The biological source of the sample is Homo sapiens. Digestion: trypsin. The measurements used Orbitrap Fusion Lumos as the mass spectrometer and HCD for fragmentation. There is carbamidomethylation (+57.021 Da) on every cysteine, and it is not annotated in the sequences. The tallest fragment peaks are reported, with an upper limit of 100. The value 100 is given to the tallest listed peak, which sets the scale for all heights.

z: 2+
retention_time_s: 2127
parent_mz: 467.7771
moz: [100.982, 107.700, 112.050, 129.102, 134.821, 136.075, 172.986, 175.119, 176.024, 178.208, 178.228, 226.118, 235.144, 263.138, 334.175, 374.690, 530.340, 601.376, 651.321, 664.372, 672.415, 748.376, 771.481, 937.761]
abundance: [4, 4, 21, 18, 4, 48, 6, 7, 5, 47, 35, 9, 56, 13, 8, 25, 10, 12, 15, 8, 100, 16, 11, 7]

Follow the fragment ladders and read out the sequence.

Precursor record: m/z 467.7771 | charge 2+ | neutral mass 933.540 Da.

From the C-terminus, the y series, with water plus one proton (19.018) as its origin:
y1 175.119: +156.101 = R
y? 530.340: +355.221 = a stretch of undetermined residues
y? 601.376: +71.036 = A
y? 672.415: +71.039 = A
y? 771.481: +99.066 = V
Intact peptide (MH+) less the final y ion: 163.07 = Y

Series: b; read from: N-terminus; start: a proton (1.007):
b2 263.138: +262.131 = maybe V + Y; order not shown
b3 334.175: +71.037 = A

The steps fix YVAA[355.221 Da]R, where a mass stands for residues that they leave open.

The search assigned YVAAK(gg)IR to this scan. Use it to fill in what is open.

Gap 355.221 -> K(gg)I (355.222)
The whole peptide comes to 933.540 Da, against 933.540 measured.

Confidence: 99%
Interpreted peaks: 136.08 (Imm-Y), 175.12 (y1), 235.14 (a2), 263.14 (b2), 334.18 (b3), 530.34 (y3), 601.38 (y4), 672.42 (y5), 771.48 (y6)